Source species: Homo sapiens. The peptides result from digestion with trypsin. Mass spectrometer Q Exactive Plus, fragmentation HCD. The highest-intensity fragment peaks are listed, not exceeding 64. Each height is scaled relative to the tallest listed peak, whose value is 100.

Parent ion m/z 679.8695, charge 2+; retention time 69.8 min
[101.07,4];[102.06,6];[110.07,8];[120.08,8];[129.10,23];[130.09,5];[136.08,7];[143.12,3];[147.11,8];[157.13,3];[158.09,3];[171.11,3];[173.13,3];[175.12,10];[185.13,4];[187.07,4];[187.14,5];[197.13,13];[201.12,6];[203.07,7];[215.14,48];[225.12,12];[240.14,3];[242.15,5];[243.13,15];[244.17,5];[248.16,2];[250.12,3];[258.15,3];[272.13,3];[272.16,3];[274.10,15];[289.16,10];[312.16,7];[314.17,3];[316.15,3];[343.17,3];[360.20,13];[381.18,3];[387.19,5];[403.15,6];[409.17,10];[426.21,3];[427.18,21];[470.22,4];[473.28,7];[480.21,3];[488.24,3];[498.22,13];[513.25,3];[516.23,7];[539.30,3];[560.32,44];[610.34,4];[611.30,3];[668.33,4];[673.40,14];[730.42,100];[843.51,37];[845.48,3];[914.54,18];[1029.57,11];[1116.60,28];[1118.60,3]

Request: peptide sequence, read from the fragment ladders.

The precursor m/z of 679.8695 at charge 2+ translates to a neutral mass of 1357.724 Da.

Reading from the C-terminal end, the y series starts at water plus a proton (19.018):
y1 175.12: +156.10 = R
y ion 289.16: +114.04 = a gap consistent with N, or G + G
y ion 360.20: +71.04 = A
y ion 473.28: +113.08 = L/I
y ion 560.32: +87.04 = S
y ion 673.40: +113.08 = L/I
y ion 730.42: +57.02 = G
y ion 843.51: +113.09 = L/I
y ion 914.54: +71.03 = A
y ion 1029.57: +115.03 = D
y ion 1116.60: +87.03 = S
Mass difference, last y ion to MH+: 242.13 = maybe E + L/I, or K + N; order not shown

b series from the N-terminal end, starting value H+ (1.007):
b2 243.13: +242.12 = maybe E + L/I, or K + N; order not shown
b ion 516.23: +273.10 = maybe C(+57.02) + L/I, or S + W; order not shown

Reading, N- to C-terminus: [242.12]SDALGLSLA[114.04]R (unresolved stretches are given as masses). Leu and Ile weigh the same, so both are written L.

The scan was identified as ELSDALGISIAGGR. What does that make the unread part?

EL weighs 242.127, for the gap of 242.12.
GG weighs 114.043, for the gap of 114.04.
Its calculated mass is 1357.720 Da, and the precursor gives 1357.724.

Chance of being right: 0.99
Peak assignments:
102.06 → a1
143.12 → internal LG-CO
157.13 → internal AL-CO
158.09 → y1-NH3
171.11 → internal LG
173.13 → internal LS-CO
175.12 → y1
185.13 → internal AL
187.07 → internal DA
201.12 → internal LS
203.07 → internal SD
215.14 → a2
225.12 → b2-H2O
240.14 → internal GIS-H2O
242.15 → internal ALG
243.13 → b2
258.15 → internal GIS
272.16 → internal SIA
274.10 → internal SDA
289.16 → y3
312.16 → b3-H2O
316.15 → internal LSD
343.17 → y4-NH3
360.20 → y4
387.19 → internal LSDA
427.18 → b4-H2O
473.28 → y5
488.24 → a5
498.22 → b5-H2O
516.23 → b5
560.32 → y6
611.30 → b6-H2O
668.33 → b7-H2O
673.40 → y7
730.42 → y8
843.51 → y9
914.54 → y10
1029.57 → y11
1116.60 → y12